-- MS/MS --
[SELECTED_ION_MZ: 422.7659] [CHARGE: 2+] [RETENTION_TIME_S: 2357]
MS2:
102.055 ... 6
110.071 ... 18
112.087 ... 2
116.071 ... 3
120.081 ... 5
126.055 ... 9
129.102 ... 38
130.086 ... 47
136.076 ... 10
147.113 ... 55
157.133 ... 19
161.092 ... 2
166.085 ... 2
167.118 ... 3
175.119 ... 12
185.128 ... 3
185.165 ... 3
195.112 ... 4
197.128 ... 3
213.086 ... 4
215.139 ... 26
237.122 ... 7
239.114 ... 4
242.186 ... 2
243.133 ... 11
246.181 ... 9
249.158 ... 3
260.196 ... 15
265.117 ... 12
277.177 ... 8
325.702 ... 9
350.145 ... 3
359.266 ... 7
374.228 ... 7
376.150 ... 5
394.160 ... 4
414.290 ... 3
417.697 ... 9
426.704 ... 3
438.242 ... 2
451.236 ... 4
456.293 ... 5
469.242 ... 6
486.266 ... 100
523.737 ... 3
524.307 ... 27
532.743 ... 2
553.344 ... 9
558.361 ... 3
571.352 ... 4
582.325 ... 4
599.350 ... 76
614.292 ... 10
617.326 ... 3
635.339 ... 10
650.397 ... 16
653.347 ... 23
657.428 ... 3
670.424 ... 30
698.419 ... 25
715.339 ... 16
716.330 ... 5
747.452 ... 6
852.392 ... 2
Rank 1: RLTDLVK 75%
Observed mass: 843.517 Da
Fragment assignments: 147.113 y(1)+, 246.181 y(2)+, 359.266 y(3)+, 486.266 b(4)+, 599.350 b(5)+, 698.419 b(6)+, 129.102 y(1)-H2O+, 130.086 y(1)-NH3+, 469.242 b(4)-NH3+, 582.325 b(5)-NH3+, 571.352 a(5)+, 670.424 a(6)+, 197.128 int LT-H2O, 215.139 int LT, 112.087 imm. R-NH3

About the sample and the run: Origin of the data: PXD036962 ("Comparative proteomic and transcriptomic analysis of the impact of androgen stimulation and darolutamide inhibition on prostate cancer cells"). Source species: Homo sapiens. The protein sample was treated with trypsin for digestion. How were the spectra acquired? On Q Exactive Plus, using HCD.